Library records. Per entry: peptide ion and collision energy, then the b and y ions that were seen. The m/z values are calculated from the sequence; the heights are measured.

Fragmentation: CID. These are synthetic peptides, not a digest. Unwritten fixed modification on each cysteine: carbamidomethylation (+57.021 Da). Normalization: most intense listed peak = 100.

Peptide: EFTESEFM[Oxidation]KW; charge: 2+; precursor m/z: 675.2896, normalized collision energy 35
205.097   14 (y1)
277.118   6 (b2)
333.192   33 (y2)
378.166   2 (b3)
422.189   3 (y6++)
480.228   27 (y3)
486.710   3 (y7++)
507.209   12 (b4)
537.234   14 (y8++)
573.245   100 (b9++)
594.241   6 (b5)
610.768   8 (y9++)
627.296   70 (y4)
723.283   6 (b6)
756.339   21 (y5)
843.371   61 (y6)
870.352   9 (b7)
972.413   14 (y7)
1017.387   9 (b8)
1073.461   24 (y8)
1145.482   61 (b9)

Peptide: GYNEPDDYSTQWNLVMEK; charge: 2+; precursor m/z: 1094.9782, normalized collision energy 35
335.135   1 (b3)
407.196   29 (y3)
464.178   12 (b4)
506.264   21 (y4)
561.230   1 (b5)
619.348   10 (y5)
676.257   2 (b6)
733.391   31 (y6)
757.353   1 (y12++)
791.284   10 (b7)
863.393   95 (y14++)
919.471   57 (y7)
927.914   16 (y15++)
954.348   26 (b8)
984.936   29 (y16++)
1041.380   10 (b9)
1047.529   25 (y8)
1142.427   6 (b10)
1148.577   31 (y9)
1235.609   80 (y10)
1270.486   16 (b11)
1398.672   36 (y11)
1456.565   12 (b12)
1513.699   14 (y12)
1570.608   5 (b13)
1628.726   5 (y13)
1683.692   13 (b14)
1725.779   100 (y14)
1782.761   29 (b15)
1854.821   3 (y15)
1913.801   5 (b16)

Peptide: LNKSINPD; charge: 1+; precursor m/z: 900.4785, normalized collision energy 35
345.140   3 (y3)
356.229   8 (b3)
443.261   15 (b4)
545.257   4 (y5)
556.345   38 (b5)
670.388   100 (b6)
673.352   16 (y6)
767.441   11 (b7)
787.394   4 (y7)

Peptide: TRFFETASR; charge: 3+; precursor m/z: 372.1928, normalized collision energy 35
129.582   2 (b2++)
167.098   2 (y3++)
175.119   4 (y1)
217.622   30 (y4++)
258.156   9 (b2)
262.151   51 (y2)
276.650   4 (b4++)
282.143   3 (y5++)
333.188   36 (y3)
341.171   100 (b5++)
391.695   46 (b6++)
405.224   6 (b3)
427.214   27 (b7++)
429.211   4 (y7++)
434.236   64 (y4)
470.730   3 (b8++)
552.293   10 (b4)
563.278   4 (y5)
681.336   18 (b5)
782.383   2 (b6)

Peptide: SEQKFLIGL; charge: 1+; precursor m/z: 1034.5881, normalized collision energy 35
345.140   1 (b3)
473.235   3 (b4)
620.304   11 (b5)
690.455   2 (y6)
733.388   27 (b6)
818.513   9 (y7)
846.472   100 (b7)
903.493   18 (b8)

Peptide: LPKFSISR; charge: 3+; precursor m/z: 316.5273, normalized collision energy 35
175.119   4 (y1)
262.151   10 (y2)
287.173   2 (b5++)
343.715   2 (b6++)
369.219   6 (y6++)
375.235   3 (y3)
387.231   1 (b7++)
417.745   100 (y7++)
462.267   1 (y4)
609.336   4 (y5)

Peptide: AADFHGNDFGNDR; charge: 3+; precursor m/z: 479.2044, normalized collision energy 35
143.081   2 (b2)
258.108   1 (b3)
304.643   6 (y5++)
357.154   1 (b7++)
404.189   4 (y3)
405.177   2 (b4)
414.667   7 (b8++)
461.210   44 (y4)
488.201   4 (b9++)
516.218   3 (y9++)
589.752   8 (y10++)
608.279   6 (y5)
631.247   2 (b12++)
647.266   100 (y11++)
682.784   15 (y12++)
713.300   1 (b7)
723.306   1 (y6)
828.327   6 (b8)